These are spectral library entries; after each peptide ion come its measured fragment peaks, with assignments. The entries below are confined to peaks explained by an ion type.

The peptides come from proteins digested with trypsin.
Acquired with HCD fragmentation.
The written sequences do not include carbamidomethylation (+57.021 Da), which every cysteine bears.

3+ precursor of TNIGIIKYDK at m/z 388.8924
mz:129.102 | height:10000 | id:y1-18
mz:130.086 | height:2286 | id:y1-17
mz:136.075 | height:1886 | id:immonium Y
mz:147.113 | height:6587 | id:y1
mz:198.087 | height:662 | id:b2-18
mz:199.071 | height:676 | id:b2-17
mz:216.098 | height:4133 | id:b2
mz:262.139 | height:1987 | id:y2
mz:284.196 | height:778 | id:int(IGI)
mz:285.158 | height:717 | id:int(NIG)
mz:333.696 | height:995 | id:y5^2
mz:407.195 | height:915 | id:y3-18
mz:418.747 | height:5200 | id:y7^2
mz:425.203 | height:6089 | id:y3
mz:475.289 | height:2026 | id:y8^2
mz:520.276 | height:608 | id:int(IKYD)
mz:523.796 | height:4233 | id:y9-17^2
mz:553.297 | height:4548 | id:y4
mz:648.374 | height:756 | id:y5-18
mz:666.383 | height:6064 | id:y5
mz:779.464 | height:1848 | id:y6
mz:836.486 | height:8818 | id:y7
Estimated confidence: 0.99

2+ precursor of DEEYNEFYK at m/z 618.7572
mz:120.081 | height:4621 | id:immonium F
mz:129.102 | height:5272 | id:y1-18
mz:130.086 | height:2505 | id:y1-17
mz:136.076 | height:6830 | id:immonium Y
mz:147.113 | height:5293 | id:y1
mz:217.082 | height:10000 | id:a2
mz:245.076 | height:5877 | id:b2
mz:310.176 | height:2243 | id:y2
mz:374.118 | height:1350 | id:b3
mz:407.157 | height:916 | id:int(EYN)
mz:457.244 | height:2252 | id:y3
mz:586.289 | height:1448 | id:y4
mz:700.328 | height:3079 | id:y5
mz:863.396 | height:4333 | id:y6
mz:974.428 | height:1264 | id:y7-18
mz:992.433 | height:3881 | id:y7
Estimated confidence: 0.99

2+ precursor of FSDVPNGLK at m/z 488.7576
mz:120.081 | height:10000 | id:immonium F
mz:129.102 | height:2312 | id:y1-18
mz:130.086 | height:770 | id:y1-17
mz:147.112 | height:1120 | id:y1
mz:207.112 | height:2454 | id:a2
mz:235.107 | height:959 | id:b2
mz:260.195 | height:220 | id:y2
mz:269.124 | height:331 | id:int(PNG)
mz:317.216 | height:349 | id:y3
mz:332.124 | height:762 | id:b3-18
mz:350.134 | height:1331 | id:b3
mz:382.207 | height:712 | id:int(PNGL)
mz:511.291 | height:245 | id:y5-17
mz:528.312 | height:4622 | id:y5
mz:627.381 | height:1573 | id:y6
mz:742.407 | height:2336 | id:y7
mz:812.416 | height:229 | id:y8-17
mz:829.441 | height:2588 | id:y8
Estimated confidence: 0.99

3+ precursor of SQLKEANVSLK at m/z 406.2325
mz:129.102 | height:9795 | id:y1-18
mz:130.086 | height:5029 | id:y1-17
mz:147.113 | height:10000 | id:y1
mz:199.071 | height:646 | id:b2-17
mz:215.139 | height:417 | id:y4-17^2
mz:216.098 | height:2605 | id:b2
mz:242.186 | height:586 | id:y2-18
mz:260.197 | height:2981 | id:y2
mz:347.228 | height:2263 | id:y3
mz:436.249 | height:448 | id:y8-17^2
mz:444.759 | height:2070 | id:y8^2
mz:446.296 | height:465 | id:y4
mz:501.298 | height:551 | id:y9^2
mz:556.820 | height:1442 | id:y10-17^2
mz:631.378 | height:533 | id:y6
mz:657.355 | height:464 | id:b6
mz:760.426 | height:3059 | id:y7
Estimated confidence: 0.90

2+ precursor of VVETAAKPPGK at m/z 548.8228
mz:129.102 | height:6284 | id:y1-18
mz:130.086 | height:1186 | id:y1-17
mz:143.082 | height:202 | id:int(AA)
mz:147.113 | height:2247 | id:y1
mz:155.081 | height:271 | id:int(PG)
mz:171.149 | height:9189 | id:a2
mz:173.092 | height:346 | id:int(TA)
mz:186.124 | height:217 | id:y2-18
mz:199.144 | height:5127 | id:b2
mz:200.141 | height:753 | id:int(AK)
mz:201.124 | height:327 | id:int(VE-28)
mz:203.103 | height:318 | id:int(ET-28)
mz:204.135 | height:603 | id:y2
mz:213.087 | height:803 | id:int(ET-18)
mz:229.119 | height:718 | id:int(VE)
mz:231.097 | height:296 | id:int(ET)
mz:300.194 | height:206 | id:a3
mz:301.188 | height:700 | id:y3
mz:328.186 | height:1083 | id:b3
mz:373.171 | height:239 | id:int(ETAA)
mz:376.227 | height:190 | id:y8-18^2
mz:380.230 | height:998 | id:y4-18
mz:385.233 | height:644 | id:y8^2
mz:398.240 | height:10000 | id:y4
mz:401.202 | height:243 | id:int(VETA)
mz:429.234 | height:225 | id:b4
mz:440.748 | height:3123 | id:y9-18^2
mz:449.756 | height:1483 | id:y9^2
mz:490.283 | height:314 | id:y10-18^2
mz:499.288 | height:1127 | id:y10^2
mz:526.337 | height:1421 | id:y5
mz:597.373 | height:2262 | id:y6
mz:668.413 | height:2465 | id:y7
mz:769.456 | height:3501 | id:y8
mz:880.486 | height:1592 | id:y9-18
mz:898.502 | height:5327 | id:y9
mz:997.571 | height:293 | id:y10
Estimated confidence: 0.99